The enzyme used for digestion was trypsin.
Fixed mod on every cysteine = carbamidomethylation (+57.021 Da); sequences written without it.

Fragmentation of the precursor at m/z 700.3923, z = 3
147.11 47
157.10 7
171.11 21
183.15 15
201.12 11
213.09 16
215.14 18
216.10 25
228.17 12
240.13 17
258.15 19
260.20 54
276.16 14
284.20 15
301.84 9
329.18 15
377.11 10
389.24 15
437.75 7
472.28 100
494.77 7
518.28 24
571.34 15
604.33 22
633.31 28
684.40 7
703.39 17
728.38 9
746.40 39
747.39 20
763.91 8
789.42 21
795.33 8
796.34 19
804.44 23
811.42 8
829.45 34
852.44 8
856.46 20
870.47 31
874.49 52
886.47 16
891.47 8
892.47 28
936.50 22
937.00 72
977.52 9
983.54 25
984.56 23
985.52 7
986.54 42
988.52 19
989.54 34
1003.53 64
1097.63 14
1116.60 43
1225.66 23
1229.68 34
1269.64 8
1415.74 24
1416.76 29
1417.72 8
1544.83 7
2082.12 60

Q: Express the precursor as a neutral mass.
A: With 1.00728 as the proton mass, (m/z − 1.00728) × 3 = 2098.155 Da.

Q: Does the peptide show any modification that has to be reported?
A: Negative.

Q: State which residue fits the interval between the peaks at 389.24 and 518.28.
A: The spacing of 129.04 matches glutamate (E), whose residue mass is 129.04.

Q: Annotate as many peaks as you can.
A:
276.16,y2
389.24,y3
518.28,y4
633.31,y5
746.40,y6
874.49,y7
437.75,y7++
1003.53,y8
1116.60,y9
1229.68,y10
1415.74,y12
936.50,y16++
228.17,b2
684.40,b6
870.47,b8
983.54,b9
1225.66,b11
258.15,y2-H2O
728.38,y6-H2O
856.46,y7-H2O
985.52,y8-H2O
763.91,y13-NH3++
977.52,y17-NH3++
852.44,b8-H2O
604.33,b11-H2O++
329.18,int(TNL)
1416.76,y12 iso1

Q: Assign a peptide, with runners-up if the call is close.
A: KVTNLQGELLEKLDELEK [firm, 99%]
Probably co-isolated: LTGFTCDLSDPSTVEQSLK (3+, m/z 700.00): b2 215.14, y2 260.20, y6 703.39, b7 795.33, y7 804.44, y9 988.52